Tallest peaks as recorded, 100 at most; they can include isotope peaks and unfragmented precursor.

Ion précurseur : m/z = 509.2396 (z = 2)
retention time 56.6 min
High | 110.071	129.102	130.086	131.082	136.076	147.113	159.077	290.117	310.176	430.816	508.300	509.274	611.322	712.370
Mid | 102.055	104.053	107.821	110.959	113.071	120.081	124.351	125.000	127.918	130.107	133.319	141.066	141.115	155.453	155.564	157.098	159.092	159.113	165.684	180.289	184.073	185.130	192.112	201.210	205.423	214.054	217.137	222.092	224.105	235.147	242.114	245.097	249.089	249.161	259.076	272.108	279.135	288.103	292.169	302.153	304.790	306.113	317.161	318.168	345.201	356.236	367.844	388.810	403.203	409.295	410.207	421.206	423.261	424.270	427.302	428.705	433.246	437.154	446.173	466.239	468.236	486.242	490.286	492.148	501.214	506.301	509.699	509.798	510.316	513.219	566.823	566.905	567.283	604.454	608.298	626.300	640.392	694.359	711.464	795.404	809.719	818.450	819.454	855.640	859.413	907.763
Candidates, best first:
1. GTM[+15.9949]TGMLYK, very strong
Mods: oxidation on M3 | Molecular formula: C43H72N10O14S2 | Precursor mass error: -2.4 ppm | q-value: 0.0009 | Neutral mass: 1016.465 Da
Assignments: 147.113 (y1), 310.176 (y2), 423.261 (y3), 611.322 (y5), 712.370 (y6), 859.413 (y7), 159.077 (b2), 306.113 (b3), 129.102 (y1-H2O), 130.086 (y1-NH3), 694.359 (y6-H2O), 795.404 (y7-CH4SO), 421.206 (y7-H2O^2), 141.066 (b2-H2O), 242.114 (b3-CH4SO), 288.103 (b3-H2O), 446.173 (b5-H2O), 131.082 (a2), 272.108 (int. TGM-H2O), 290.117 (int. TGM), 302.153 (int. GML), 403.203 (int. TGML), 437.154 (int. M[+15.9949]TGM), 104.053 (imm(M)), 136.076 (imm(Y)), 130.107 (y1-H2O+i)

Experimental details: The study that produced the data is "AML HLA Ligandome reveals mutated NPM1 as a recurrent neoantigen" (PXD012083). The biological source of the sample is Homo sapiens. Experimental condition: material: peripheral blood mononuclear cells; clinical group: acute myeloid leukemia; extract: HLA-bound peptides (immunoprecipitation). Note that the peptides were measured with no protease digestion. The fragments were produced by HCD.